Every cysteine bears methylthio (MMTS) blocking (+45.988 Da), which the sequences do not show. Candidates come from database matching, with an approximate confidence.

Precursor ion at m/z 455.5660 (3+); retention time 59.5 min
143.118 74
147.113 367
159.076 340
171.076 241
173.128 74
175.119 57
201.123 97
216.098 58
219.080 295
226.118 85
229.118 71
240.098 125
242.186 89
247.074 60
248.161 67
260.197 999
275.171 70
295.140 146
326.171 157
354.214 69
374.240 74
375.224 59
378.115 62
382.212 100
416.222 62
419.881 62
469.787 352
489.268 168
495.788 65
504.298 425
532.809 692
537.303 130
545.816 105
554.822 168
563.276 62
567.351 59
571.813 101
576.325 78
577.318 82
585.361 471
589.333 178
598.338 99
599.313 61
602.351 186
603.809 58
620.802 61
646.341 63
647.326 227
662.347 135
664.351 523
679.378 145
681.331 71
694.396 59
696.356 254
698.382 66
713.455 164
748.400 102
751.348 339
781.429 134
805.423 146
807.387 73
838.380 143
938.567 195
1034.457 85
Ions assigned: 147.113 y1, 159.076 b2, 242.186 y2-H2O, 260.197 y2, 326.171 internal PLD, 354.214 internal PQK, 375.224 y3, 469.787 y8++, 504.298 y9-H3PO4++, 554.822 y10-H3PO4++, 567.351 y5-H2O, 585.361 y5, 598.338 y11-H3PO4++, 603.809 y10++, 647.326 y11++, 679.378 internal PQKPLD, 713.455 y6, 938.567 y8
Hits:
1) ASTS[Phospho]PQKPLDLK	99%
Molecular formula: C56H98N15O22P | Precursor error: +1.0 ppm | Matched intensity: 42% | Cleavages seen: 8 of 11 | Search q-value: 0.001 | From protein: Nuclear receptor corepressor 2 (Ncor2, Q9WU42) | Stretches of unproven order: T3-S4, P5-Q6, P8-L9

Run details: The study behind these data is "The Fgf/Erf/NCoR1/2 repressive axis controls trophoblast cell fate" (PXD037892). The sample under study is from Mus musculus. Recorded for this sample: strain: TSGFP trophoblast stem cell line; material: trophoblast stem cells; genotype: Tbl1x-3xFlag overexpression; treatment: PD0325901; dose: 3 µM; extract: anti-FLAG co-immunoprecipitation of nuclear extract, on-bead digest; method: Orbitrap Fusion Lumos. Protease used: trypsin. Tandem mass spectra were obtained by HCD.